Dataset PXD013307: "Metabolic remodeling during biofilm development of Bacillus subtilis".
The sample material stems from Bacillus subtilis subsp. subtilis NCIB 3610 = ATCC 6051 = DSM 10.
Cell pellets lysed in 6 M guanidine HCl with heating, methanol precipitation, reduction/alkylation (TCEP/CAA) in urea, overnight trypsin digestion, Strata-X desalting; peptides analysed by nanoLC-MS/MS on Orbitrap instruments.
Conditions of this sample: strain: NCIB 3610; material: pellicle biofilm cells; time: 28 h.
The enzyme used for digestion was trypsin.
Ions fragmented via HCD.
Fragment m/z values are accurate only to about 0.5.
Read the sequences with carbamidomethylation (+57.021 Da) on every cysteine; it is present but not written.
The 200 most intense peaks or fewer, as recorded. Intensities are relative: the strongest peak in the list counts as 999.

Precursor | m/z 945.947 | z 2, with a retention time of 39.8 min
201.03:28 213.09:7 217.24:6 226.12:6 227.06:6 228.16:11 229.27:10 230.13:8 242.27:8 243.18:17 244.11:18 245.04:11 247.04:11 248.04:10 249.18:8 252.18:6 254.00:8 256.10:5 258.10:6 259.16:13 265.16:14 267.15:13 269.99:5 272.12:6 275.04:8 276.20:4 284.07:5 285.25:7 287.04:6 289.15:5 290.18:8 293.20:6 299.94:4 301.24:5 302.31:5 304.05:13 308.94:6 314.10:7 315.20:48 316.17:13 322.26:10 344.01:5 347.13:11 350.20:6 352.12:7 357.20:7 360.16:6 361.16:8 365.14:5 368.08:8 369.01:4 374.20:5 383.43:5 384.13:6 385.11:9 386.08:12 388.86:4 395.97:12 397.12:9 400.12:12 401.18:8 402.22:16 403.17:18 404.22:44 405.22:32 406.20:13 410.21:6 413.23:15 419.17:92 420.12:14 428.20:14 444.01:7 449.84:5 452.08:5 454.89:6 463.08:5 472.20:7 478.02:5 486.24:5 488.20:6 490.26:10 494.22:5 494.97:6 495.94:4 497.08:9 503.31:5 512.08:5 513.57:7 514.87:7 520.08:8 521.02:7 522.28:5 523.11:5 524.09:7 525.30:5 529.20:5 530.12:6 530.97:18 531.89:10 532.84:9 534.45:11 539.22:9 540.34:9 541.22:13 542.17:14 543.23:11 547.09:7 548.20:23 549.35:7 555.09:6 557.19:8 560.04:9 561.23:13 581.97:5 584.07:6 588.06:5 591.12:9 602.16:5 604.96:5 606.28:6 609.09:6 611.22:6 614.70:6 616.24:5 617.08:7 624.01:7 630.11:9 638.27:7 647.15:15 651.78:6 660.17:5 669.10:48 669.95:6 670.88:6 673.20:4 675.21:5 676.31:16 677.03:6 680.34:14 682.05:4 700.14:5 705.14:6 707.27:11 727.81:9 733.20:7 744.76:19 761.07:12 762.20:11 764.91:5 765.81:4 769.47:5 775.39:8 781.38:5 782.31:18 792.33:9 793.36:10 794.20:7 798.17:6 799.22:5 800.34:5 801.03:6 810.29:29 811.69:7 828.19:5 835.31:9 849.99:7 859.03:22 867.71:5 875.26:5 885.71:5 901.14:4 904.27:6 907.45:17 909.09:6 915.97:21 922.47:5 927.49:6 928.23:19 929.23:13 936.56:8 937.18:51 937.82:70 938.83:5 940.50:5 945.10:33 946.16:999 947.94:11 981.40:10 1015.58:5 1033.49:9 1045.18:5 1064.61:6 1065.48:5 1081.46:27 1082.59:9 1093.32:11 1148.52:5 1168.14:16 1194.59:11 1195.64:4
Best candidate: RFDEVYPWEHELDR [0.99]
Calculated mass: 1889.8697 Da
Precursor neutral mass: 1889.879 Da
Residues the ladder does not order: R1-F2, W8-E9, H10-E11, D13-R14
Fragment assignments: 419.17 (b3), 937.82 (precursor-NH3++), 937.18 (precursor-H2O++), 669.10 (y5), 810.29 (b6), 1081.46 (y8), 548.20 (b4), 403.17 (y3), 782.31 (a6), 907.45 (b7), 402.22 (b3-NH3), 647.15 (b5), 420.12 (b3 isotope), 541.22 (y8++), 304.05 (b2), 793.36 (b6-NH3), 1082.59 (y8 isotope), 792.33 (b6-H2O), 290.18 (y2), 549.35 (b4 isotope), 287.04 (b2-NH3), 669.95 (y5 isotope), 272.12 (y2-H2O)